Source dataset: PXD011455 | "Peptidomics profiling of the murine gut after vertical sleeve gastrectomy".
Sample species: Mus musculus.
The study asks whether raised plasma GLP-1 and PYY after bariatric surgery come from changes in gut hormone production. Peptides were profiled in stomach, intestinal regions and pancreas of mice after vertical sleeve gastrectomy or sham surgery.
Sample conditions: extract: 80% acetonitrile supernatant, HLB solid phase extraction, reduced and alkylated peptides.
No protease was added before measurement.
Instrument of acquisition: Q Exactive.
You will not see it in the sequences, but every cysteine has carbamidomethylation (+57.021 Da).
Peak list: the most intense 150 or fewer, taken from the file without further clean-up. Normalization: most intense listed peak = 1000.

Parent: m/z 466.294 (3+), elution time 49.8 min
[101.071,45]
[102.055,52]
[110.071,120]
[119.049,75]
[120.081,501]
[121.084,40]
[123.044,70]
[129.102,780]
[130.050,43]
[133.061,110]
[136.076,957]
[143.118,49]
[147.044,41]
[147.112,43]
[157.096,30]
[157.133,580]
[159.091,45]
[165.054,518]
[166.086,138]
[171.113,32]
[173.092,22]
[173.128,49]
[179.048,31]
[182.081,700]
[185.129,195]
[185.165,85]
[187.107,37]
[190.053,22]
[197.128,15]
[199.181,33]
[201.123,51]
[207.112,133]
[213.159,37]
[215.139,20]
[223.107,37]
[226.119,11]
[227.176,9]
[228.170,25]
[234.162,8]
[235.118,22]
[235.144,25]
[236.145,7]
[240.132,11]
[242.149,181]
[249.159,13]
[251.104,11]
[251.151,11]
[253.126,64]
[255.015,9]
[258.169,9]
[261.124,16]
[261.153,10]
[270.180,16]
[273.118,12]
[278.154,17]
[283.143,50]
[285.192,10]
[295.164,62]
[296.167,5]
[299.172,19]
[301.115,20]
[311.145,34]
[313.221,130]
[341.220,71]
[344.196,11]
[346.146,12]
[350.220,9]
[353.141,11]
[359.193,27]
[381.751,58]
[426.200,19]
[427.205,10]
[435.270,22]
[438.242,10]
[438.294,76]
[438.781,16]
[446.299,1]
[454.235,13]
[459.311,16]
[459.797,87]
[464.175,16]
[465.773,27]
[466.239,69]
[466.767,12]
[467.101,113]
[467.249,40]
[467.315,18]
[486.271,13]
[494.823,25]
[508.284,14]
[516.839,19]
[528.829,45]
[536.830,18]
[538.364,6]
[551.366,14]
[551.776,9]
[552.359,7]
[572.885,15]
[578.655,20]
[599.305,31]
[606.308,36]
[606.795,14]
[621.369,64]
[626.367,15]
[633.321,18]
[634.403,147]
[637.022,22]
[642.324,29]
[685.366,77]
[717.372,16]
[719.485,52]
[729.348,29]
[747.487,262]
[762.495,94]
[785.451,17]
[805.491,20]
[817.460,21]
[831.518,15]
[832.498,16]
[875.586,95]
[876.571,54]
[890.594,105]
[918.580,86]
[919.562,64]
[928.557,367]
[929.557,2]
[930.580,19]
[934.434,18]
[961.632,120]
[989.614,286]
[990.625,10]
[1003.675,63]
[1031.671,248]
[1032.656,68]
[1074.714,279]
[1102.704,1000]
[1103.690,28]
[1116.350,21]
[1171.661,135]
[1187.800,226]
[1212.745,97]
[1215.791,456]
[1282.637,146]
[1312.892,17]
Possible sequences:
#1 AIGVKPPRGILLY, very strong, 99%
PTMs: none | Elemental formula: C67H113N17O15 | Monoisotopic mass: 1395.8602 Da | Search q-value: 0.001 | From protein: Transitional endoplasmic reticulum ATPase (Vcp, Q01853) | Organism: Mus musculus | Order not fixed by the main ion series: A1-I2, P7-G9
Fragment ions:
- int(GV-28), 129.10
- immonium Y, 136.08
- int(IG-28), 143.12
- int(GV), 157.10
- a_2, 157.13
- int(IG), 171.11
- y_1, 182.08
- b_2, 185.13
- int(IL-28), 199.18
- int(IL), 227.18
- int(VK), 228.17
- b_3, 242.15
- int(IGV), 270.18
- int(GVK), 285.19
- y_2, 295.16
- y_2 iso1, 296.17
- a_4, 313.22
- b_4, 341.22
- b_9^2+, 438.78
- y_9^2+, 528.83
- int(PPRGIL), 634.40
- y_7, 831.52
- y_8, 928.56
- y_8 iso1, 929.56
- a_10, 961.63
- b_10, 989.61
- b_10 iso1, 990.63
- a_11, 1074.71
- b_11, 1102.70
- a_12, 1187.80
- y_11, 1212.75
- b_12, 1215.79